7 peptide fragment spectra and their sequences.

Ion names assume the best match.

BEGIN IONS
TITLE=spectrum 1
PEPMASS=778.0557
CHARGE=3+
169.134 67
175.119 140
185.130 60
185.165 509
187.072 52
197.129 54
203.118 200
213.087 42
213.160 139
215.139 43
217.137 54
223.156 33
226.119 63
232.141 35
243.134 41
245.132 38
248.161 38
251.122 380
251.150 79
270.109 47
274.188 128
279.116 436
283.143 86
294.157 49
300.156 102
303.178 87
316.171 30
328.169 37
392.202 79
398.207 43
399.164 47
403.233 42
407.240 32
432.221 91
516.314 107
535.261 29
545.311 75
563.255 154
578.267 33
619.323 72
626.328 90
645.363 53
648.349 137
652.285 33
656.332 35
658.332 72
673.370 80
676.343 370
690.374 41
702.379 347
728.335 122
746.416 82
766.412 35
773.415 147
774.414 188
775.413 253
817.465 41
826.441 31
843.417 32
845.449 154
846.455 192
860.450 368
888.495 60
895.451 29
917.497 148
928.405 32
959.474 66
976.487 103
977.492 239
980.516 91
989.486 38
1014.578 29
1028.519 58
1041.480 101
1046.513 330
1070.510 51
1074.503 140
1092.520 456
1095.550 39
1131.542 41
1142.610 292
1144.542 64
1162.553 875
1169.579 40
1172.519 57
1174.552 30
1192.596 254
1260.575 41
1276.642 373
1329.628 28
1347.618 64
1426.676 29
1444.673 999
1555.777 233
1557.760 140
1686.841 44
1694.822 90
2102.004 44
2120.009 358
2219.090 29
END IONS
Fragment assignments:
m/z 175.119: y1 +R
m/z 274.188: y2 +V
m/z 403.233: y3 +E
m/z 516.314: y4 +L
m/z 645.363: y5 +E
m/z 702.379: y6 +G
m/z 773.415: y7 +A
m/z 860.450: y8 +S
m/z 989.486: y9 +E
m/z 1046.513: y10 +G
m/z 1347.618: y12 +WD
m/z 1444.673: y13 +P
m/z 1557.760: y14 +L
m/z 1694.822: y15 +H
m/z 2120.009: y20
m/z 2219.090: y21 +V
m/z 213.160: b2 +LV
m/z 775.413: b8
m/z 888.495: b9 +L
m/z 843.417: y8-NH3
m/z 2102.004: y20-H2O
m/z 185.165: a2
m/z 270.109: int(GPD)
m/z 294.157: int(GVH)
m/z 300.156: int(GEL)
m/z 399.164: int(PWD)
m/z 407.240: int(GVHL)
m/z 619.323: int(PDGVHL)
Putative IDs:
- LVGPDGVHLPWDGESAGELEVR [99%]
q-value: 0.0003 | Observed mass: 2331.145 Da

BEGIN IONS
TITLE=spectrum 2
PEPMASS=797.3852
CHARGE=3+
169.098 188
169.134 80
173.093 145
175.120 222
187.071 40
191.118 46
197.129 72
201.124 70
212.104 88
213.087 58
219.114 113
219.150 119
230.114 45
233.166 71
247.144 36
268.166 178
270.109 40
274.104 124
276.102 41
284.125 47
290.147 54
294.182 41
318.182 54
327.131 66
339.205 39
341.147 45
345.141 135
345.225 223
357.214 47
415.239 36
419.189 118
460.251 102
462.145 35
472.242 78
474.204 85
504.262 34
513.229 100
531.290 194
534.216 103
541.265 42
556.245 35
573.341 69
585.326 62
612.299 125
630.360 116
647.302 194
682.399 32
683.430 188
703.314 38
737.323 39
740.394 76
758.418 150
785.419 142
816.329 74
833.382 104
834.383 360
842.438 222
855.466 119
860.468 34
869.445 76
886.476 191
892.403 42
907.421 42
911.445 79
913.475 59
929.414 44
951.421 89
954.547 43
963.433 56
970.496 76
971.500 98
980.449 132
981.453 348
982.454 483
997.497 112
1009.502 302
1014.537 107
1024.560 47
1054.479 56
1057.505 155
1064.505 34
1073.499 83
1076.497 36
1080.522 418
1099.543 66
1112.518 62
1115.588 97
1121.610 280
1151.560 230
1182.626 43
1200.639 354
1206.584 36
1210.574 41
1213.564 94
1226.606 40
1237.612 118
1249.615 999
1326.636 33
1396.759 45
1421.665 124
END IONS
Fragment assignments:
m/z 175.120: y1 +R
m/z 345.225: y3 +AV
m/z 460.251: y4 +D
m/z 573.341: y5 +L
m/z 785.419: y7 +PD
m/z 842.438: y8 +G
m/z 913.475: y9 +A
m/z 970.496: y10 +G
m/z 1099.543: y11 +E
m/z 541.265: y11-H2O^2+
m/z 233.166: a2
m/z 971.500: y10 isotope
Putative IDs:
- FLPETTEEELTEGAGPDLDAVR selected as M+1 [90%]
Observed mass: 2389.134 Da (M+1 peak)

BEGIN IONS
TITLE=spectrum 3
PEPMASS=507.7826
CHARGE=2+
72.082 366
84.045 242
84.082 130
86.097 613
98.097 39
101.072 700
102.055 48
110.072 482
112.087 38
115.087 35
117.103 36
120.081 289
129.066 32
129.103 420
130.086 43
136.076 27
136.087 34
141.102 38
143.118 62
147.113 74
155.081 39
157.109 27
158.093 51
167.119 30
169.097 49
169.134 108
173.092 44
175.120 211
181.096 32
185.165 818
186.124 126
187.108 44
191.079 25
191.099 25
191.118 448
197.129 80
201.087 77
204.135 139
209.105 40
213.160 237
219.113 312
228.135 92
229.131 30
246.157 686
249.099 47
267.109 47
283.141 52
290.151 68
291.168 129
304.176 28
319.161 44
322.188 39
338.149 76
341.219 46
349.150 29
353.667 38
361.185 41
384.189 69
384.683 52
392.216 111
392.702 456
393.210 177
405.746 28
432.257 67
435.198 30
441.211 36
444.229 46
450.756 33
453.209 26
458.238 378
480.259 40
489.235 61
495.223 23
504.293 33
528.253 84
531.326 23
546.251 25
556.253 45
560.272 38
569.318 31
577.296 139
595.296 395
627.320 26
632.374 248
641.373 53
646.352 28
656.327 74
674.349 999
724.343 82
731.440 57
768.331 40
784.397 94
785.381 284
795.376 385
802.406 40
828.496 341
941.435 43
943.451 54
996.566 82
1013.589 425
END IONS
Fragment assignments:
m/z 147.113: y1 +K
m/z 204.135: y2 +G
m/z 291.168: y3 +S
m/z 392.216: y4 +T
m/z 577.296: y6 +AN
m/z 674.349: y7 +P
m/z 802.406: y8 +Q
m/z 213.160: b2 +LV
m/z 341.219: b3 +Q
m/z 129.103: y1-H2O
m/z 130.086: y1-NH3
m/z 186.124: y2-H2O
m/z 187.108: y2-NH3
m/z 489.235: y5-NH3
m/z 560.272: y6-NH3
m/z 784.397: y8-H2O
m/z 785.381: y8-NH3
m/z 392.702: y8-H2O^2+
m/z 185.165: a2
m/z 283.141: int(PAN)
m/z 384.189: int(PANT)
m/z 72.082: imm(V)
m/z 84.045: imm(Q-NH3)
m/z 84.082: imm(K-NH3)
m/z 86.097: imm(L/I)
m/z 101.072: imm(Q)
Putative IDs:
- LVQPANTSGK [99%]
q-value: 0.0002 | Observed mass: 1013.551 Da

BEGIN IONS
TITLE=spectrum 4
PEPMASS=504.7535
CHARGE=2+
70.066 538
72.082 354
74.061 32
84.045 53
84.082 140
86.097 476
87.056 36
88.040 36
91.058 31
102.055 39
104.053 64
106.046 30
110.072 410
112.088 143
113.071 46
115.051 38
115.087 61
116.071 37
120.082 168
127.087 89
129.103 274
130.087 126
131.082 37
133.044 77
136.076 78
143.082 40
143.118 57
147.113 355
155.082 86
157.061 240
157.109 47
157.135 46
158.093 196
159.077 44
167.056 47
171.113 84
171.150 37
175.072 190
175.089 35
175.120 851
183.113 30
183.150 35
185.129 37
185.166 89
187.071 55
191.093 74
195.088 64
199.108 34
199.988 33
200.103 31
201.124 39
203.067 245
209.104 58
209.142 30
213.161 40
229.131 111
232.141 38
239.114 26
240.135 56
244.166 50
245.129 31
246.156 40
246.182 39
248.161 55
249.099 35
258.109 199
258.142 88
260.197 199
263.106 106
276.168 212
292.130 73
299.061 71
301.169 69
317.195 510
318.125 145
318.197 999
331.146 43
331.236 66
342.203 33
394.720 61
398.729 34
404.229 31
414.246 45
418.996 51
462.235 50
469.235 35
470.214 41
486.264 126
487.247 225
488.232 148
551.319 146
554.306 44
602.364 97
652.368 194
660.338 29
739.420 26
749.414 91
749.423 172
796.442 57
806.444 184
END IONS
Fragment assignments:
m/z 147.113: y1 +K
m/z 260.197: y2 +I
m/z 331.236: y3 +A
m/z 551.319: y5 +GY
m/z 652.368: y6 +T
m/z 749.423: y7 +P
m/z 806.444: y8 +G
m/z 203.067: b2 +SD
m/z 129.103: y1-H2O
m/z 130.087: y1-NH3
m/z 394.720: y8-H2O^2+
m/z 175.072: a2
m/z 292.130: int(GYA)
m/z 70.066: imm(P)
m/z 74.061: imm(T)
m/z 84.082: imm(K-NH3)
m/z 86.097: imm(L/I)
m/z 88.040: imm(D)
m/z 136.076: imm(Y)
Putative IDs:
- SDGPTGYAIK [99%]
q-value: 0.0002 | Observed mass: 1007.492 Da

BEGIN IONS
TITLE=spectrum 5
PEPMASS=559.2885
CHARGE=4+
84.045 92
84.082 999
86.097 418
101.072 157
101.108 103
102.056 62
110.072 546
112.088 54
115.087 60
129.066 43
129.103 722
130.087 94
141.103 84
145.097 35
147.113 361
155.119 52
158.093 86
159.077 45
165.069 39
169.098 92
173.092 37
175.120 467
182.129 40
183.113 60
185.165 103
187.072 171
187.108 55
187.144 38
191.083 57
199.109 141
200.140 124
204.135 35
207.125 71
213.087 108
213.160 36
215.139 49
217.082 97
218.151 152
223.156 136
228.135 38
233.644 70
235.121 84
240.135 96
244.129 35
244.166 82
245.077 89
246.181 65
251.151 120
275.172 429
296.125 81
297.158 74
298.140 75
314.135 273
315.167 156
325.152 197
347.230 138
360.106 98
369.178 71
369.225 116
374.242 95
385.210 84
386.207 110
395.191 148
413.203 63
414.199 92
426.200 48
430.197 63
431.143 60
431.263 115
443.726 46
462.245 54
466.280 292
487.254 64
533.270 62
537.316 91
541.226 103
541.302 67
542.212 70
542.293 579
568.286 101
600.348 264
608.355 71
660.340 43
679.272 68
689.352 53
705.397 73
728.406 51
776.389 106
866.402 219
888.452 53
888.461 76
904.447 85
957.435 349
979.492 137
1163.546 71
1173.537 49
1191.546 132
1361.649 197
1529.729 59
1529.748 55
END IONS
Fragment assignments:
m/z 175.120: y1 +R
m/z 369.225: y3 +PP
m/z 466.280: y4 +P
m/z 233.644: y4^2+
m/z 537.316: y5 +A
m/z 608.355: y6 +A
m/z 568.286: b6
m/z 957.435: b9 +HHD
m/z 1191.546: b11 +PH
m/z 1361.649: b13 +LG
m/z 1529.729: b15 +PA
m/z 158.093: y1-NH3
m/z 1173.537: b11-H2O
m/z 115.087: a2
m/z 1163.546: a11
m/z 240.135: int(APA)
m/z 86.097: imm(L/I)
m/z 110.072: imm(H)
m/z 112.088: imm(R-NH3)
Putative IDs:
- AAGRPDHHDPHLGPAPAAPPPR [90%]
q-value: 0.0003 | Observed mass: 2233.125 Da

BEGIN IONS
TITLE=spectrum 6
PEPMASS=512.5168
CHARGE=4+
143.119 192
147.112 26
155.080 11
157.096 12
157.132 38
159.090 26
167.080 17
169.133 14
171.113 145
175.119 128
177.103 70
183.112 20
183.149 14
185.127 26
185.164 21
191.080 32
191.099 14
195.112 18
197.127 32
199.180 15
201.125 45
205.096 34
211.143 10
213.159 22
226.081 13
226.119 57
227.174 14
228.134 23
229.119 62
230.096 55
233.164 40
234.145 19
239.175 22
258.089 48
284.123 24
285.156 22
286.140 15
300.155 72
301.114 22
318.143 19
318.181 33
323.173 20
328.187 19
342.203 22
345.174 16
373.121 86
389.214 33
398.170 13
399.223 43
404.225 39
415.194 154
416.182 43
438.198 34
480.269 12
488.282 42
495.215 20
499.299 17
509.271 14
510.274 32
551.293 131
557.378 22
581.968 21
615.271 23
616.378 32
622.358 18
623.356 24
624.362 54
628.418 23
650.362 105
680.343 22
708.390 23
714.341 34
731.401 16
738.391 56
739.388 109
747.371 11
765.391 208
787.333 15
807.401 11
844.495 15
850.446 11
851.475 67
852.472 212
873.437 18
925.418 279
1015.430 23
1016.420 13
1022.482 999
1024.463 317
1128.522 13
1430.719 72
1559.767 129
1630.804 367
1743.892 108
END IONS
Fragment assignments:
m/z 175.119: y1 +R
m/z 389.214: y3 +VD
m/z 195.112: y3^2+
m/z 616.378: y5 +KV
m/z 731.401: y6 +D
m/z 844.495: y7 +L
m/z 480.269: y8^2+ +D
m/z 680.343: y11^2+ +ERD
m/z 1430.719: y12 +A
m/z 1630.804: y14 +AE
m/z 1743.892: y15 +L
m/z 581.968: y15^3+
m/z 157.096: b2 +VG
m/z 488.282: b5 +FLA
m/z 1559.767: b14
m/z 807.401: y14-NH3^2+
Putative IDs:
- VGFLAEAERDDLDKVVDR [99%]
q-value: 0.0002 | Observed mass: 2046.038 Da

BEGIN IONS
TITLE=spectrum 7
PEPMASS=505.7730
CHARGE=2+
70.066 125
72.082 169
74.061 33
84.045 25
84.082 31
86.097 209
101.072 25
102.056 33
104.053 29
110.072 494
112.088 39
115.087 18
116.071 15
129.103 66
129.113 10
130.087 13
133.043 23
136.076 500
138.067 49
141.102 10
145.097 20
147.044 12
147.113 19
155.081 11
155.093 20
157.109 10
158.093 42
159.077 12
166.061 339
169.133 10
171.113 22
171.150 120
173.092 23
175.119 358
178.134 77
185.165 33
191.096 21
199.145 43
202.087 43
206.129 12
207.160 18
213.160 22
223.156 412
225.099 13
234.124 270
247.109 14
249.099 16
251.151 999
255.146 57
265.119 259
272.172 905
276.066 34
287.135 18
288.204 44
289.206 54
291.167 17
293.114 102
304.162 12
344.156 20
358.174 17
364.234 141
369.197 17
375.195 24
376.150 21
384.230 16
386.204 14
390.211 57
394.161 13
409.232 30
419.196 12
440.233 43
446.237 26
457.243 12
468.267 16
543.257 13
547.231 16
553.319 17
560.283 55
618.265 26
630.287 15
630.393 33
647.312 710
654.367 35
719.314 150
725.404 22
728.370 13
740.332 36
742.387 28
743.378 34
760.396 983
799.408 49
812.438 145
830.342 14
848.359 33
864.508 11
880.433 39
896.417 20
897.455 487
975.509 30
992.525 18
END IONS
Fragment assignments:
m/z 175.119: y1 +R
m/z 304.162: y2 +E
m/z 375.195: y3 +A
m/z 446.237: y4 +A
m/z 560.283: y5 +N
m/z 647.312: y6 +S
m/z 760.396: y7 +I
m/z 897.455: y8 +H
m/z 251.151: b2 +LH
m/z 364.234: b3 +I
m/z 157.109: y1-H2O
m/z 158.093: y1-NH3
m/z 287.135: y2-NH3
m/z 358.174: y3-NH3
m/z 543.257: y5-NH3
m/z 630.287: y6-NH3
m/z 742.387: y7-H2O
m/z 880.433: y8-NH3
m/z 223.156: a2
m/z 344.156: int(SNAA)
m/z 386.204: int(ISNA)
m/z 84.045: imm(E-H2O)
m/z 86.097: imm(L/I)
m/z 102.056: imm(E)
m/z 110.072: imm(H)
m/z 112.088: imm(R-NH3)
m/z 129.113: imm(R)
Putative IDs:
- LHISNAAER [99%]
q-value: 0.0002 | Observed mass: 1009.531 Da

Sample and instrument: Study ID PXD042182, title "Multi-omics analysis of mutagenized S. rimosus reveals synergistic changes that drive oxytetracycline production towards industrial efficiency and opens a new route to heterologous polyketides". The analysed material came from Streptomyces rimosus subsp. rimosus. Multi-omics comparison of wild-type Streptomyces rimosus with a classical-mutagenesis oxytetracycline hyperproducer, and a derivative in which the oxytetracycline cluster was deleted, grown in mannitol minimal medium. Label-free proteomes were taken during the oxytetracycline production phase (24 h) in biological triplicates. The runs here are MaxQuant peak-list partitions that each contain spectra from all samples. The digestion used trypsin. The instrument in this experiment was Q Exactive HF. The peak lists were processed by MaxQuant, which moves fragments of known charge to their 1+ m/z.